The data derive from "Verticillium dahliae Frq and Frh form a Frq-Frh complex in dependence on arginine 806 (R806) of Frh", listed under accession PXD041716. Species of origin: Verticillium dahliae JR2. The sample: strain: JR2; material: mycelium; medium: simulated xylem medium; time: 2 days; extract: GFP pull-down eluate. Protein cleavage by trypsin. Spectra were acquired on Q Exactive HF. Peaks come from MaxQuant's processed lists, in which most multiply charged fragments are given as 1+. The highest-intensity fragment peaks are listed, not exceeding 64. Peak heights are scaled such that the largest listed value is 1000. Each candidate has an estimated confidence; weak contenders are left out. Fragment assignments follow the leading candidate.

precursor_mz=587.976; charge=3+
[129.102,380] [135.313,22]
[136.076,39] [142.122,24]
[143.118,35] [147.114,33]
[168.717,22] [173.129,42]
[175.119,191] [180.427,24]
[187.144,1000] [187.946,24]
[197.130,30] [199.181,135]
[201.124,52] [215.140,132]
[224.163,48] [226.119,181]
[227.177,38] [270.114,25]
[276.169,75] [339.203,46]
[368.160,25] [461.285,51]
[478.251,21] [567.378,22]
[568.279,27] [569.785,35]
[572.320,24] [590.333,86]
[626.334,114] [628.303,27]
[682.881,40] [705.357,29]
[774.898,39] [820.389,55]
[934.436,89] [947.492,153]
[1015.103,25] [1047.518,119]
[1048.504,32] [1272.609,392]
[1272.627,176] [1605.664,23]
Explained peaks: y1 (175.119), y4 (461.285), y5 (590.333), y6 (705.357), y7 (820.389), y8 (934.436), y9 (1047.518), y11 (1272.609), b2 (215.140), y5-H2O (572.320), y11-NH3++ (628.303), b2-H2O (197.130), a2 (187.144), internal PQ (226.119), internal PQI (339.203), internal PQIND (568.279)
Best hit: TIFKPQINDDESAKR, near certain
Elemental formula: C76H124N22O26
Monoisotopic mass: 1760.9057 Da
Matched intensity: 59%
Bonds covered: 9 of 14
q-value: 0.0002
From protein: glycerol kinase (BJF96_g3892, A0A2J8C735)
Protein positions: 481-495
Species: Verticillium dahliae
Precursor neutral mass: 1760.906 Da
Order taken from the database: T1-I2, F3-K4, P5-Q6, S12-K14